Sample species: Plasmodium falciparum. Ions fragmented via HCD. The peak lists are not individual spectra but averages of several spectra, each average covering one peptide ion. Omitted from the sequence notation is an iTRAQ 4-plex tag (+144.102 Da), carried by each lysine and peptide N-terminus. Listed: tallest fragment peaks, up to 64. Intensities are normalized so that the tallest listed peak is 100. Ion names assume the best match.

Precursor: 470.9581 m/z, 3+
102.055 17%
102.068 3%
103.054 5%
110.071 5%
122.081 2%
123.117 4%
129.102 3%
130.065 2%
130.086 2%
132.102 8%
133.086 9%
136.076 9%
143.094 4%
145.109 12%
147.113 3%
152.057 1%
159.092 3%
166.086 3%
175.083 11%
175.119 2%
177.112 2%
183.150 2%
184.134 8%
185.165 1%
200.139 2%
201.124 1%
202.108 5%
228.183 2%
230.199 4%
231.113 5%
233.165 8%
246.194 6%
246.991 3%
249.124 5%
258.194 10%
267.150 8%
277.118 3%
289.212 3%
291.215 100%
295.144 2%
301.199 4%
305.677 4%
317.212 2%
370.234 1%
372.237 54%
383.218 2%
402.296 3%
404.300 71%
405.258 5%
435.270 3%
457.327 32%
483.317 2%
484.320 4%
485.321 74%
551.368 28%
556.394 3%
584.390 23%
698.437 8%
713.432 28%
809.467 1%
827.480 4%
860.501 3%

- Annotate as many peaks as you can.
  291.215 y1 +K
404.300 y2 +I
551.368 y3 +F
698.437 y4 +F
827.480 y5 +E
258.194 b1 +L
372.237 b2 +N
485.321 b3 +I
584.390 b4 +V
713.432 b5 +E
860.501 b6 +F
809.467 y5-H2O
230.199 a1
457.327 a3
556.394 a4
249.124 internal EF-CO
267.150 internal FF-CO
277.118 internal EF
295.144 internal FF
102.055 imm E
145.109 intact tag

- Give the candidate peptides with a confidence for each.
  LNIVEFFIK
Reliability: 99%

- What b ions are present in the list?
  b1, b2, b3, b4, b5 and b6.

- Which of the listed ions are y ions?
  y1, y2, y3, y4 and y5.

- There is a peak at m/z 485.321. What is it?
  The peak at m/z 485.321 belongs to b3, i.e. the first 3 residues (LNI), charge 1+.